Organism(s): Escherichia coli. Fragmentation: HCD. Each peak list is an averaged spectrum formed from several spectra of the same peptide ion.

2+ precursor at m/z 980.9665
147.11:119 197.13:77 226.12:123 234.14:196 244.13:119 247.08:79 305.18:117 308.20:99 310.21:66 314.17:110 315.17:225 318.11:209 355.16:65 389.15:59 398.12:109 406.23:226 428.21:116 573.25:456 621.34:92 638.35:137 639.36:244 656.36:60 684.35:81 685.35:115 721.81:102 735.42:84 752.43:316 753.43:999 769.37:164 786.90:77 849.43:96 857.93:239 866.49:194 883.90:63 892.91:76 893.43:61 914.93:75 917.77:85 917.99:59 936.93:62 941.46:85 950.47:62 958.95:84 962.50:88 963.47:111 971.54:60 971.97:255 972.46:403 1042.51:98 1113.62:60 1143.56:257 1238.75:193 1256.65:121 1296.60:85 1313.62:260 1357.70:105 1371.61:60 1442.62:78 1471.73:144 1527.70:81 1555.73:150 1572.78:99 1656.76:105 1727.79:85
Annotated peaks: {"147.11": "y1 +K", "234.14": "y2 +S", "305.18": "y3 +A", "406.23": "y4 +T", "1371.61": "b13", "1442.62": "b14 +A", "1555.73": "b15 +L", "1656.76": "b16 +T", "1727.79": "b17 +A", "1527.70": "a15", "971.97": "p-H2O++", "972.46": "p-NH3++"}
Sequences that fit:
  MDAATNTITTTNNALTASK + a sodium ion in place of a proton (+21.982 Da) (site open) - 0.90